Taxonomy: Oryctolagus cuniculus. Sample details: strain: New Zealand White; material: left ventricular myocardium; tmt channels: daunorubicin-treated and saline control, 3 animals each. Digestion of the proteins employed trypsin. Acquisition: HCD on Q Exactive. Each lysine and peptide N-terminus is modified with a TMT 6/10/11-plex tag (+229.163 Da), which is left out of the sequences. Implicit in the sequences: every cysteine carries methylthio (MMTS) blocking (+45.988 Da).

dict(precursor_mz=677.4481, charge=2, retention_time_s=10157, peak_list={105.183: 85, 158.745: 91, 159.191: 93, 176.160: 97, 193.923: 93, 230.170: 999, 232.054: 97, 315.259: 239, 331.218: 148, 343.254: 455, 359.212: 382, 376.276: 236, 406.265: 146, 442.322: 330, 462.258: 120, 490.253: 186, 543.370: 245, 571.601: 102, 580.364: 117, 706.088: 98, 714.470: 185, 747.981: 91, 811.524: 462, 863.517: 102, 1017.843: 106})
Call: IVTPPAGLK [near certain]
Chemical formula: C58[13C]8H114N12[15N]2O15
Mass error: +1.4 ppm
Matched intensity: 62%
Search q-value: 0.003
Protein: Titin (Q28733)
Location: 3736-3744
Measured neutral mass: 1352.882 Da
Residues the ladder does not order: P5-L8
Ions assigned: 230.170 -> cleaved tag, 811.524 -> y6+, 343.254 -> b1+, 442.322 -> b2+, 543.370 -> b3+, 315.259 -> a1+, 376.276 -> y1+, 714.470 -> y5+, 406.265 -> y6++